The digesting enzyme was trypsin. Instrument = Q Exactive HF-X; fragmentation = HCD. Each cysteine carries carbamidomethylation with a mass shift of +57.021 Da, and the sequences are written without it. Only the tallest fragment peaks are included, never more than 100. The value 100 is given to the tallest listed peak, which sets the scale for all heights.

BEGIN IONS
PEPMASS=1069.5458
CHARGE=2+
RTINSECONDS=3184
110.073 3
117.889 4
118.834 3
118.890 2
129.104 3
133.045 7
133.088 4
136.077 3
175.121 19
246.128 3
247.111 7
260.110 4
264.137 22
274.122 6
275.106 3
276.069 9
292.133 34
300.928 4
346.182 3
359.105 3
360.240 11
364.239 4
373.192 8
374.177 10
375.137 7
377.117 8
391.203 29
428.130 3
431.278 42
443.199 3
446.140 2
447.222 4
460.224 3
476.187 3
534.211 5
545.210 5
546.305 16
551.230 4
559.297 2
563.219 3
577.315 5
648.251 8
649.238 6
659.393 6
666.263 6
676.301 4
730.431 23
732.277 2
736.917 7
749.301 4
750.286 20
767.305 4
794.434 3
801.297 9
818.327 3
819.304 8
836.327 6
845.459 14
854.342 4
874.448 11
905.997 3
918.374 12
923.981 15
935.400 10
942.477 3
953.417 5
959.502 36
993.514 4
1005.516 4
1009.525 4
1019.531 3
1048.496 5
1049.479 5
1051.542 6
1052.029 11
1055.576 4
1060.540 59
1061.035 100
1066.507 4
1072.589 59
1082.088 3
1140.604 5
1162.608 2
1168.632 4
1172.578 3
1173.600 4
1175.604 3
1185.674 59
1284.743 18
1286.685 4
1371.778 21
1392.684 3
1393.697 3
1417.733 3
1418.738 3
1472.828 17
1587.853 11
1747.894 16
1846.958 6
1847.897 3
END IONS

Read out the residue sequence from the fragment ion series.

For the precursor at m/z 1069.5458 in charge state 2+, the neutral mass is 2137.077 Da.

We read the y series from the C-terminus, starting from water plus a proton (19.018):
y1 175.121: +156.103 = R
y3 360.240: +185.119 = a gap consistent with G + K
y4 431.278: +71.038 = A
y5 546.305: +115.027 = D
y6 659.393: +113.088 = L/I
y7 730.431: +71.038 = A
y8 845.459: +115.028 = D
y9 959.502: +114.043 = N
y10 1072.589: +113.087 = L/I
y11 1185.674: +113.085 = L/I
y12 1284.743: +99.069 = V
y13 1371.778: +87.035 = S
y14 1472.828: +101.050 = T
y15 1587.853: +115.025 = D
y16 1747.894: +160.041 = C(+57.02)
y17 1846.958: +99.064 = V
Subtracting the last y ion from MH+: 291.13 = a gap consistent with Q + Y

b series, reading in from the N-terminus, initial value a proton (1.007):
b2 292.133: +291.126 = a gap consistent with Q + Y
b3 391.203: +99.070 = V
b4 551.230: +160.027 = C(+57.02)
b5 666.263: +115.033 = D
b7 854.342: +188.079 = a gap consistent with G + M, or S + T
b8 953.417: +99.075 = V
b9 1066.507: +113.090 = L/I

So far the sequence reads [291.126]VCDTSVLLNDALDA[185.119]R, with masses in place of the unread parts. L stands for leucine or isoleucine, which have the same mass.

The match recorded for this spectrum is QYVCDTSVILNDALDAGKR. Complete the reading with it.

QY weighs 291.122, for the gap of 291.126.
GK weighs 185.116, for the gap of 185.119.
Its calculated mass is 2137.047 Da, and the precursor gives 2137.077.

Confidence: confident, 99%
What each peak is:
y1 +R 175.121
y3 +GK 360.240
y4 +A 431.278
y5 +D 546.305
y6 +L 659.393
y7 +A 730.431
y8 +D 845.459
y9 +N 959.502
y10 +L 1072.589
y11 +I 1185.674
y12 +V 1284.743
y13 +S 1371.778
y14 +T 1472.828
y14++ 736.917
y15 +D 1587.853
y15++ 794.434
y16 +C 1747.894
y16++ 874.448
y17 +V 1846.958
y17++ 923.981
y18++ +Y 1005.516
b2 +QY 292.133
b3 +V 391.203
b4 +C 551.230
b5 +D 666.263
b7 +TS 854.342
b8 +V 953.417
b9 +I 1066.507
y9-NH3 942.477
b2-H2O 274.122
b2-NH3 275.106
b3-H2O 373.192
b3-NH3 374.177
b4-NH3 534.211
b5-H2O 648.251
b5-NH3 649.238
b6-H2O 749.301
b6-NH3 750.286
b7-H2O 836.327
b8-H2O 935.400
b9-H2O 1048.496
b9-NH3 1049.479
a2 264.137
precursor-H2O++ 1060.540
precursor-NH3++ 1061.035
internal-VC 260.110
internal-CD 276.069
internal-CDT-H2O 359.105
internal-VCD 375.137
internal-CDT 377.117
internal-VCDT 476.187
Imm-C(cam) 133.045
Imm-Y 136.077